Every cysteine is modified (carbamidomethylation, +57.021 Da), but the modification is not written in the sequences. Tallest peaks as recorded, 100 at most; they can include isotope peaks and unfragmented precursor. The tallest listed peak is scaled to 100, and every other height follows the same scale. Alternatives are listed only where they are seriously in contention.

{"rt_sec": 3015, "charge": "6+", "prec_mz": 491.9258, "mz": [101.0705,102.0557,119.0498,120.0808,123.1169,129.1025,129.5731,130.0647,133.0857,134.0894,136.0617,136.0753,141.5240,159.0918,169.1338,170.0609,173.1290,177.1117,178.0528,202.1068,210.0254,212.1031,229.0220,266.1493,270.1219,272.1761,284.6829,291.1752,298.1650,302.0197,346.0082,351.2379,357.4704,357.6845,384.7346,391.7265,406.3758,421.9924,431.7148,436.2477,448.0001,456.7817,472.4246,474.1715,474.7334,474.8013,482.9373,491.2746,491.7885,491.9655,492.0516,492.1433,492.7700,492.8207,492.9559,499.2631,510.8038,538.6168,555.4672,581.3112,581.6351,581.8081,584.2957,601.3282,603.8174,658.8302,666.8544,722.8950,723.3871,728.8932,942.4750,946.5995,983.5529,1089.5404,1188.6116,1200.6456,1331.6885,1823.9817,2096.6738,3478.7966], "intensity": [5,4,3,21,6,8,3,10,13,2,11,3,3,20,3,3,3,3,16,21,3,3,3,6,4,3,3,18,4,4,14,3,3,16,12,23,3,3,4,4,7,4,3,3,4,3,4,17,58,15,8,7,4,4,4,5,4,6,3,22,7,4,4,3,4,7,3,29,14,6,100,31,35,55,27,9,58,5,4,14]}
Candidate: LDSRRAQDFVQWLMNTKRNRNNIA (90%)
Formula: C125H204N44O37S | Calculated mass: 2945.5155 Da | Share of listed intensity explained: 37% | Bonds covered: 7 of 23 | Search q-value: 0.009 | Precursor neutral mass: 2945.511 Da | Residues the ladder does not order: L1-D8, N15-A24
Peaks accounted for: 101.0705 = imm Q | 120.0808 = imm F | 159.0918 = imm W | 658.8302 = b11^2+ | 722.8950 = y12^2+ | 942.4750 = b8 | 1089.5404 = b9 | 1188.6116 = b10 | 1200.6456 = y10 | 1331.6885 = y11

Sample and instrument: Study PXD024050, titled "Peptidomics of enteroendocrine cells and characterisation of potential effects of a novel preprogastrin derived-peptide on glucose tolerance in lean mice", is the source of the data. Organism: Mus musculus. No enzymatic digestion preceded the measurement of these peptides. Instrument of acquisition: Q Exactive.